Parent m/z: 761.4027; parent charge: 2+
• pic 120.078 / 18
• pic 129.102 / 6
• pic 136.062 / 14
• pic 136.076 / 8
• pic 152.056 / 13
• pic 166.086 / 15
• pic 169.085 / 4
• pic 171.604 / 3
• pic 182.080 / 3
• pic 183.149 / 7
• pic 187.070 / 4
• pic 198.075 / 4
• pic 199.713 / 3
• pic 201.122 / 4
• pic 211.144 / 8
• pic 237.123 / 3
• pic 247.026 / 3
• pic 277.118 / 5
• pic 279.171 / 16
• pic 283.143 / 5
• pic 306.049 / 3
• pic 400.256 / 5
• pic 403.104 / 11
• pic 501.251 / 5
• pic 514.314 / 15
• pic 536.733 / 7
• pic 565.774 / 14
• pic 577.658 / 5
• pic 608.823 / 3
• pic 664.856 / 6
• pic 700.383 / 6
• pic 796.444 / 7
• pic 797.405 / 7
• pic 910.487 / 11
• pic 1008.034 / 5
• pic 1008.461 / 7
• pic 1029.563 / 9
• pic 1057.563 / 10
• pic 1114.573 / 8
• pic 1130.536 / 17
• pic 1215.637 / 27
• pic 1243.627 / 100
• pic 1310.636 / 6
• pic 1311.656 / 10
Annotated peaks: y1 +F at 166.086; y2 +L at 279.171; y10 at 1008.461; y12 +FR at 1311.656; b2 +LP at 211.144; b4 +FR at 514.314; b7 +PGQ at 796.444; b9 +GG at 910.487; b10 +F at 1057.563; b11 +G at 1114.573; b12 +E at 1243.627; a2 at 183.149; a10 at 1029.563; int. GE at 187.070
Potential peptides:
1) LPFRPGQGGFGELF | 99%
PTMs: none
Elemental formula: C73H104N18O18
Explained intensity: 50%
Backbone bonds with an ion: 8 of 13
Protein's organism: Homo sapiens
Precursor neutral mass: 1520.791 Da

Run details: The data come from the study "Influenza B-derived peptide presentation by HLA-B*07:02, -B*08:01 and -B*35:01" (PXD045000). In terms of species, the sample is from Homo sapiens. Sample conditions: strain: C1R.B*35:01; material: B-lymphoblastoid cells; genotype: transfected with HLA-B*35:01; treatment: uninfected; extract: HLA class I peptides immunopurified with W6/32 antibody; fraction: pool 3. Digestion protocol: none (no protease). Analysis was carried out on Q Exactive.